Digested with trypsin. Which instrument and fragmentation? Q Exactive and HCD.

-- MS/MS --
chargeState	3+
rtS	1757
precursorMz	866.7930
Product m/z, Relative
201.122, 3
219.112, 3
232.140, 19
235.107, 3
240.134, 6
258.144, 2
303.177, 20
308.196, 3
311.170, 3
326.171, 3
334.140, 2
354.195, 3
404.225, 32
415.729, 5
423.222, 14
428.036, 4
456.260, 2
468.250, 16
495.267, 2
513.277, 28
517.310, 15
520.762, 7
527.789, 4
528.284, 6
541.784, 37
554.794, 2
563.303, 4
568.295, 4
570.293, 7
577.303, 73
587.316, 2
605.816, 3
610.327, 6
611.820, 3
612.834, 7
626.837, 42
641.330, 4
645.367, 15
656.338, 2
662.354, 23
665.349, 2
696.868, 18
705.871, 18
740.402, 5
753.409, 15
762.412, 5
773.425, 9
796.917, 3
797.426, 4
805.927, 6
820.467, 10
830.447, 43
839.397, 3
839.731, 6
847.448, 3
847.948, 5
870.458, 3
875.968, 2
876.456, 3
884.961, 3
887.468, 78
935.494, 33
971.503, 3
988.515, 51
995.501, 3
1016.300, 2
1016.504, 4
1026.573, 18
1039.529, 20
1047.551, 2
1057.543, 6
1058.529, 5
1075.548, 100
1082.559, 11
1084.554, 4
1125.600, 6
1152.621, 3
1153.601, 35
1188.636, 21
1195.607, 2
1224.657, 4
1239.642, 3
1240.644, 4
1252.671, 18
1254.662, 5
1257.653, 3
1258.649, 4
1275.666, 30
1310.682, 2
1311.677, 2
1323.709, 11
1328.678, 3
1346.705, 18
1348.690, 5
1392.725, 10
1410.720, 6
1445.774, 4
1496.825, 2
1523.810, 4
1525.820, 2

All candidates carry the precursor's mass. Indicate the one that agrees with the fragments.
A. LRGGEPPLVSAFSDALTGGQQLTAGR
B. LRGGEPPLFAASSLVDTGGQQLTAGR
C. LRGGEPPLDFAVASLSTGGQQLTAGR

C
Looking at matched b and y ions, we get 19 for A, 16 for B and 34 for C.

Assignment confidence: 99%
Labelled peaks: y2 (232.14); y3 (303.18); y4 (404.23); y5 (517.31); y6 (645.37); y7 (773.43); y8 (830.45); y8++ (415.73); y9 (887.47); y10 (988.52); y11 (1075.55); y12 (1188.64); y13 (1275.67); y14 (1346.71); y15 (1445.77); b5 (513.28); b6 (610.33); b7++ (354.20); b8 (820.47); b9 (935.49); b9++ (468.25); b10 (1082.56); b10++ (541.78); b11 (1153.60); b11++ (577.30); b12 (1252.67); b12++ (626.84); b13 (1323.71); b13++ (662.35); b14++ (705.87); b15 (1523.81); b15++ (762.41); b16++ (805.93); b18++ (884.96); y11-H2O (1057.54); y11-NH3 (1058.53); y13-H2O (1257.65); y14-H2O (1328.68); b5-H2O (495.27); b11-H2O++ (568.30); b14-H2O (1392.73); b14-H2O++ (696.87); b15-H2O++ (753.41); b16-H2O++ (796.92); b17-H2O++ (847.45); b17-NH3++ (847.95); b18-NH3++ (876.46); a11 (1125.60); internal SL (201.12); internal FA (219.11); internal VAS-H2O (240.13); internal VAS (258.14); internal PPL (308.20); internal PLD (326.17); internal DFA (334.14); internal PPLD (423.22); internal PPLDF (570.29); internal PPLDFA (641.33); b16-H2O++ iso1 (797.43); y13-H2O iso1 (1258.65)